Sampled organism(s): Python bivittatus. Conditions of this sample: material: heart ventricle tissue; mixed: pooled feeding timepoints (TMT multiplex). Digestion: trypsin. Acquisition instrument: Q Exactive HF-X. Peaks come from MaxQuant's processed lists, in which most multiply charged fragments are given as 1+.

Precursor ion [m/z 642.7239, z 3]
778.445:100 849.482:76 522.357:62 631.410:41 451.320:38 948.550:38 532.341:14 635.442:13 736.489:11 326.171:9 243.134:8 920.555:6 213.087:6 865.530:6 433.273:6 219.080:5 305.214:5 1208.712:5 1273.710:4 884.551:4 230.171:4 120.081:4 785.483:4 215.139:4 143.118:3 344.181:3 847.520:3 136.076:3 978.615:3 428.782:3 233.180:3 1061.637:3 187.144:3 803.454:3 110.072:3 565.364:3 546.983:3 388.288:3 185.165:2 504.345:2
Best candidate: (+304.21)-QVVM(+15.99)AVLETLAK(+304.21)
Assignment confidence: near certain
Calculated mass: 1925.1517 Da
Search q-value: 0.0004
Protein: Importin-4 (IPO4, A0A9F2R5M3)
Observed mass: 1925.150 Da
Fragment assignments: 778.445 b4, 849.482 b5, 522.357 y2, 631.410 b3, 451.320 y1, 948.550 b6, 532.341 b2, 635.442 y3, 736.489 y4, 326.171 int(LET-18), 243.134 int(LE), 920.555 a6, 865.530 y5, 433.273 b1, 219.080 int(M(+15.99)A), 305.214 cleaved tag, 1273.710 b9-18, 884.551 b6-64, 785.483 b5-64, 215.139 int(TL), 344.181 int(LET), 847.520 y5-18, 978.615 y6, 1061.637 b7, 187.144 int(TL-28), 504.345 a2